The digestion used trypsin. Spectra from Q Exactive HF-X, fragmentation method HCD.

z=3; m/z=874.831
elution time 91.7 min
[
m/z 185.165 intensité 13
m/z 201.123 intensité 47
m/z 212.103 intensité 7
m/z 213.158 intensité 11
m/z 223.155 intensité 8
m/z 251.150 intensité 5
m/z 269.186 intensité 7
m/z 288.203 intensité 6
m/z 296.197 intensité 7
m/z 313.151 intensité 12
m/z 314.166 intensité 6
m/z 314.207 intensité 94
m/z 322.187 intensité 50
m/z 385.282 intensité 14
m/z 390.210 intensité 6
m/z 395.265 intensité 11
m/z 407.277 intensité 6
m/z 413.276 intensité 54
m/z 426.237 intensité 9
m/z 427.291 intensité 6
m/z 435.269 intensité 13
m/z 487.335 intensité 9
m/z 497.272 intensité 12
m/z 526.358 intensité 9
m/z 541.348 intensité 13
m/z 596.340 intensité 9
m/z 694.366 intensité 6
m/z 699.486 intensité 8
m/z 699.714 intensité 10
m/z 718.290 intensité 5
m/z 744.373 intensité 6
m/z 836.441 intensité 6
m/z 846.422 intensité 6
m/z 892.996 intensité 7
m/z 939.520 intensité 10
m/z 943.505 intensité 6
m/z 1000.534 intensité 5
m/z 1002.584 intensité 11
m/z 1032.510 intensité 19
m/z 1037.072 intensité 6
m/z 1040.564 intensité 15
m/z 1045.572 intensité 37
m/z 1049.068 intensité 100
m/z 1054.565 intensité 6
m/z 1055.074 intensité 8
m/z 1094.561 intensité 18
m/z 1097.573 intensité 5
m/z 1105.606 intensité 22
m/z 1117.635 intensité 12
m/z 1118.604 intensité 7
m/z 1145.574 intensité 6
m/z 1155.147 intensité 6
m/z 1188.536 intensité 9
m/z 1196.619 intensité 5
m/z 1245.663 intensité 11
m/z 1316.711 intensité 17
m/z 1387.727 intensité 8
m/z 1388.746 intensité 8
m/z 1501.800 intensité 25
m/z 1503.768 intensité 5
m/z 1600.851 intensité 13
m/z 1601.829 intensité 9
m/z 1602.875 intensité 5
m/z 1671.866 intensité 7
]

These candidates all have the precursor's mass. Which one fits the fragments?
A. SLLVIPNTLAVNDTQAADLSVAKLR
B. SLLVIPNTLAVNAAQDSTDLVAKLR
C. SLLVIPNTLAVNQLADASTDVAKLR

SLLVIPNTLAVNAAQDSTDLVAKLR, labeled B.

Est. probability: 99%
Assigned peaks: 1049.068 is y20^2+, 314.207 is b3, 413.276 is b4, 201.123 is b2, 1501.800 is y14, 1105.606 is y21^2+, 1316.711 is y12, 1040.564 is y20-17^2+, 385.282 is a4, 1600.851 is y15, 185.165 is internal LV-28, 497.272 is internal PNTLA, 313.151 is internal PNT, 1117.635 is y10, 213.158 is internal LV, 395.265 is b4-18, 1002.584 is y9, 1245.663 is y11, 596.340 is internal PNTLAV, 487.335 is y4, 426.237 is internal IPNT, 526.358 is b5, 699.486 is y6, 892.996 is y17^2+, 296.197 is b3-18, 212.103 is internal PN, 943.505 is y18^2+, 1155.147 is y22^2+, 288.203 is y2, 836.441 is y16^2+, 1000.534 is y19^2+, 1602.875 is b16-18